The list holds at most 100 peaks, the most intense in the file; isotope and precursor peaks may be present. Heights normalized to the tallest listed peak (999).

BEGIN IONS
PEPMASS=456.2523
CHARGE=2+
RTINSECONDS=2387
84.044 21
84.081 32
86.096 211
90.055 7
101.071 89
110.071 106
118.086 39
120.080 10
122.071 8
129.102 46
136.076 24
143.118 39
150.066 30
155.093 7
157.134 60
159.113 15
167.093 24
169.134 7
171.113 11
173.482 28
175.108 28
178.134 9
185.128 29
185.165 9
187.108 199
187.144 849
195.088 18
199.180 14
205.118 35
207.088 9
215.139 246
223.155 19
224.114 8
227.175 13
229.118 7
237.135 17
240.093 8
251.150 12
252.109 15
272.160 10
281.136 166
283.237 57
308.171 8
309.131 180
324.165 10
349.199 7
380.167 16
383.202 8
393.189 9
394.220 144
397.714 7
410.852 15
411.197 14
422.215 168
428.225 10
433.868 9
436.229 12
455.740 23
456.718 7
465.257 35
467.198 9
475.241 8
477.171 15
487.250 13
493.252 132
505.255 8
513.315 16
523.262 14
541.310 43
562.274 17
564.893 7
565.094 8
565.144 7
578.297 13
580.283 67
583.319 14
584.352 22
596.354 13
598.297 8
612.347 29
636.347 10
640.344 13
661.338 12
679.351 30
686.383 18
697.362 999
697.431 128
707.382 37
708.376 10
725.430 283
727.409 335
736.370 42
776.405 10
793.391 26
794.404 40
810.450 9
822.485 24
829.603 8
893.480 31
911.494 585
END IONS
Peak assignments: y1 (118.09), y2 (205.12), y6 (583.32), y7 (640.34), y8 (697.36), y9 (810.45), b2 (215.14), b3 (272.16), b6 (523.26), b7 (636.35), b8 (707.38), b9++ (397.71), y2-H2O (187.11), y8-H2O (679.35), b6-H2O (505.26), b9-H2O (776.41), a2 (187.14), p (911.49), internal-IG-CO (143.12), internal-IA-CO (157.13), internal-GH-CO (167.09), internal-IG (171.11), internal-IA (185.13), internal-GH (195.09), internal-HI-CO (223.16), internal-HI (251.15), internal-GGH (252.11), internal-GHI (308.17), internal-GGGH (309.13), immonium L/I (86.10), immonium H (110.07)
Possible identities:
1) TIGGGHIASV (very strong, 99%)
Modifications: none
Formula: C39H66N12O13
Calculated monoisotopic mass: 910.4872 Da
Precursor mass error: +3.1 ppm
Source protein: Kinesin-like protein KIF27 (KIF27, Q86VH2)
Position in protein: 93-102
Protein's organism: Homo sapiens
Precursor neutral mass: 910.490 Da
Residues the ladder does not order: G5-H6

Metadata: The sample was prepared from Homo sapiens. Experimental condition: run type: fraction series; strain: SK-N-MC expressing HLA-A*02:01; material: cells; health: Ewing sarcoma; treatment: untreated; extract: HLA class I peptides (bb7.2 immunoprecipitation); fraction: 4. Take into account that no protease digestion was applied to these peptides. The spectra were recorded on Orbitrap Fusion.